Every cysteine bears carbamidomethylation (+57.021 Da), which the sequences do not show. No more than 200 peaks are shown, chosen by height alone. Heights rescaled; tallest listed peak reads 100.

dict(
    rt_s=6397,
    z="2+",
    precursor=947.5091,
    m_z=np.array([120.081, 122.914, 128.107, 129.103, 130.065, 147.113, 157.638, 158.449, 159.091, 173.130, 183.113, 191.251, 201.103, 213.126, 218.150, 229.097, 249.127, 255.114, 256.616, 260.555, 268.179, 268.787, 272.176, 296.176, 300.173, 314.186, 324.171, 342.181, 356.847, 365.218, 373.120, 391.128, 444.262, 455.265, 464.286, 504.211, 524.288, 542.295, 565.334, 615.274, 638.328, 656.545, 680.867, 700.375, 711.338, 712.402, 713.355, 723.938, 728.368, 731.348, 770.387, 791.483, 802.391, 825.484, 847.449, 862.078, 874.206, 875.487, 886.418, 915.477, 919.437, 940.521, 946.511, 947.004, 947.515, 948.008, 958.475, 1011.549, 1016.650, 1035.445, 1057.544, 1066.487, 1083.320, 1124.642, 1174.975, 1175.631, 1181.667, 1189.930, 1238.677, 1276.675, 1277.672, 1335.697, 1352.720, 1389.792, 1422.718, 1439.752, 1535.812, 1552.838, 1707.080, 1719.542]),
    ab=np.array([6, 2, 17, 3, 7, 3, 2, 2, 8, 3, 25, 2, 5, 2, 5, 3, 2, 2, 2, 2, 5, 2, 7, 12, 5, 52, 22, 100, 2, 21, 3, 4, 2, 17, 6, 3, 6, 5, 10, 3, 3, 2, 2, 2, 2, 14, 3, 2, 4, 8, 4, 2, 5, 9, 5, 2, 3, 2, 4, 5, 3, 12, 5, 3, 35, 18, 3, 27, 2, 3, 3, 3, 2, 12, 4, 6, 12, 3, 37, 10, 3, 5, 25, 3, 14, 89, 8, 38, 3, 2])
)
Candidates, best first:
#1 [+42.0106]-LWISNGGLADIFTVFAK, 99%
PTMs: acetylation on the N-terminus; Calculated mass: 1893.0036 Da; Error: +0.0 ppm; Intensity explained: 71%; Species: Homo sapiens; Measured neutral mass: 1893.004 Da; Order not fixed by the main ion series: L1-W2
Peaks accounted for: 147.113 is y1; 218.150 is y2; 365.218 is y3; 464.286 is y4; 565.334 is y5; 712.402 is y6; 825.484 is y7; 940.521 is y8; 1011.549 is y9; 1124.642 is y10; 1238.677 is y12; 1352.720 is y13; 1439.752 is y14; 1552.838 is y15; 342.181 is b2; 455.265 is b3; 542.295 is b4; 713.355 is b6; 770.387 is b7; 129.103 is y1-H2O; 1335.697 is y13-NH3; 1422.718 is y14-NH3; 1535.812 is y15-NH3; 324.171 is b2-H2O; 524.288 is b4-H2O; 638.328 is b5-H2O; 128.107 is a1; 314.186 is a2; 947.515 is precursor²⁺; 120.081 is immonium F; 159.091 is immonium W

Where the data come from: The sample was taken from Homo sapiens. The sample was digested using trypsin. MS/MS fragmentation: HCD.